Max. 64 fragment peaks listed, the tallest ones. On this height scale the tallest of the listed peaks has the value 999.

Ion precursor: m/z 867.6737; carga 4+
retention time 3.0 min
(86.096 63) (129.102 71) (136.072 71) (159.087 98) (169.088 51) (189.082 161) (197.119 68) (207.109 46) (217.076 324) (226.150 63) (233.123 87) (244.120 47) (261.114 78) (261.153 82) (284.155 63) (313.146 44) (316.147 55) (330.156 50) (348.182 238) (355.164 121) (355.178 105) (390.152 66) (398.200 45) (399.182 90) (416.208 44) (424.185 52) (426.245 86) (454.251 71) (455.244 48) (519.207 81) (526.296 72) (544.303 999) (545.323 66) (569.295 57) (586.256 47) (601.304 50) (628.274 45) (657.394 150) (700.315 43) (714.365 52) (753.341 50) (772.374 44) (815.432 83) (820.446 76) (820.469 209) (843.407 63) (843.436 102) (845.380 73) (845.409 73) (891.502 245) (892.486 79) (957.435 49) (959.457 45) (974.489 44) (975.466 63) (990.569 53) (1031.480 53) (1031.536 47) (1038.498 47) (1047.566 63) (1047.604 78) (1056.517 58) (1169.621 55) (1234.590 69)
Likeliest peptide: SELSDAPAWVFEDPKVPYEEMGVAYIPVSNK - high, 90%
Chemical formula: C159H235N35O50S
Theoretical neutral mass: 3466.6643 Da
Mass error: +0.4 ppm
Intensity explained: 46%
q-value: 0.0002
Peak labels:
y2	261.153
y3	348.182
y5	544.303
y6	657.394
y7	820.446
y8	891.502
y9	990.569
y10	1047.566
b7	700.315
b9	957.435
b10	1056.517
y1-H2O	129.102
y5-H2O	526.296
b4-H2O	399.182
b8-H2O	753.341
b10-H2O	1038.498
internal-DAPA	355.164
internal-PAW	355.178
internal-PYEE	519.207
imm(L/I)	86.096

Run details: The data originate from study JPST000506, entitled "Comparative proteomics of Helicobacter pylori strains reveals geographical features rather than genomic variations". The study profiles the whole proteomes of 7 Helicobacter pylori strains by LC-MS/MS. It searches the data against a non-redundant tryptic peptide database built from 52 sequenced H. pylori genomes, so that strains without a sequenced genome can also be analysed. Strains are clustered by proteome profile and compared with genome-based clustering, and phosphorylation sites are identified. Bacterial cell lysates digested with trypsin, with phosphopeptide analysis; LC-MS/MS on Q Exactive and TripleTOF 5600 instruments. Recorded for this sample: organism: Helicobacter pylori. Proteolysis: trypsin.